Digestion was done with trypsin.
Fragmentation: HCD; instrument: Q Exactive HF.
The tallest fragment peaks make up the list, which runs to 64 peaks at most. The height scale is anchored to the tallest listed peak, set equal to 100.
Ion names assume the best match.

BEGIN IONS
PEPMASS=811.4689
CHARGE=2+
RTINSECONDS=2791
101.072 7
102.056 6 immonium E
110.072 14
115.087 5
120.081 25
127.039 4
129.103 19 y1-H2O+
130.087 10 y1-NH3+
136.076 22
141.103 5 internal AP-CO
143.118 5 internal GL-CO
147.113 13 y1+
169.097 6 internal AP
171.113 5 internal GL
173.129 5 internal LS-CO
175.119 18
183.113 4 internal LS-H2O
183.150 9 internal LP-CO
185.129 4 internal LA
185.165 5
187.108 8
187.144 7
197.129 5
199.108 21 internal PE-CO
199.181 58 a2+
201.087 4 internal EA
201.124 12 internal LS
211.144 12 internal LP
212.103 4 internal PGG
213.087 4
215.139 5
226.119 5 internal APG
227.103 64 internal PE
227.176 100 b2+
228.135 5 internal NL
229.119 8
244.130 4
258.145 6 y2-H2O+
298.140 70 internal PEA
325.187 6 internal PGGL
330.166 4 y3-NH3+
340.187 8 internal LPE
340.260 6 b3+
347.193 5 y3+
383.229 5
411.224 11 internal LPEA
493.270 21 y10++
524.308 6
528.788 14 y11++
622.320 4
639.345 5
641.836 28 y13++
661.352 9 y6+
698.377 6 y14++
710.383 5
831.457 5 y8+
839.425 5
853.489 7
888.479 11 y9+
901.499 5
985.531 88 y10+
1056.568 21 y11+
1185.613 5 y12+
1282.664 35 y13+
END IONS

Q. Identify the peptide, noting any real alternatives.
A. ILLPEAPGGLSNLAEK
Assignment confidence: firm, 99%